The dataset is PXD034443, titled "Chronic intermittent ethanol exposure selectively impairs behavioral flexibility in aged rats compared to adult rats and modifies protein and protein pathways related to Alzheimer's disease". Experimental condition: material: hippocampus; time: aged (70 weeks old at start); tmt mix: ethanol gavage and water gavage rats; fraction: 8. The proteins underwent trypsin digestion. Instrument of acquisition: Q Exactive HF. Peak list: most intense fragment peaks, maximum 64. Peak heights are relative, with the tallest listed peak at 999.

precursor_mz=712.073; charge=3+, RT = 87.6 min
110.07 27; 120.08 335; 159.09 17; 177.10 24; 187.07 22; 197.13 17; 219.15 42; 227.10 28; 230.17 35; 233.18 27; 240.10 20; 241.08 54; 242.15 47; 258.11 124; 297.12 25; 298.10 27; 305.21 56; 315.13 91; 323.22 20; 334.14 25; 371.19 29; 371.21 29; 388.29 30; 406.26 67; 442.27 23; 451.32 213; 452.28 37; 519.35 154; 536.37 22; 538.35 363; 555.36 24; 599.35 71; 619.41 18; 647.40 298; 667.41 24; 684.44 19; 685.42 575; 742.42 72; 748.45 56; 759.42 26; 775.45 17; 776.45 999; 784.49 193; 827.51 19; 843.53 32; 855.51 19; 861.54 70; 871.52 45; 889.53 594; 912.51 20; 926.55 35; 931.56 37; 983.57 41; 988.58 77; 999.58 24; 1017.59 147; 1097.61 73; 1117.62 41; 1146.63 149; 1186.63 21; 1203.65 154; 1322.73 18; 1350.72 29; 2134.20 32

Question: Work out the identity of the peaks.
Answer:
451.32 y1 +K(+304.21)
538.35 y2 +S
685.42 y3 +F
784.49 y4 +V
931.56 y5 +F
988.58 y6 +G
1117.62 y7 +E
406.26 b1 +(+304.21)-T
519.35 b2 +L
647.40 b3 +Q
776.45 b4 +E
889.53 b5 +I
1017.59 b6 +Q
1146.63 b7 +E
1203.65 b8 +G
1350.72 b9 +F
667.41 y3-H2O
759.42 b4-NH3
871.52 b5-H2O
999.58 b6-H2O
1186.63 b8-NH3
619.41 a3
748.45 a4
861.54 a5
1322.73 a9
2134.20 prec
187.07 internal EG
240.10 internal QE-H2O
242.15 internal LQ
258.11 internal QE
297.12 internal QEG-H2O
315.13 internal QEG
334.14 internal EGF
371.19 internal LQE
120.08 F immonium
305.21 intact tag

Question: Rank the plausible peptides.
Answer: (+304.21)-TLQEIQEGFVFSK(+304.21)
Confidence: 0.99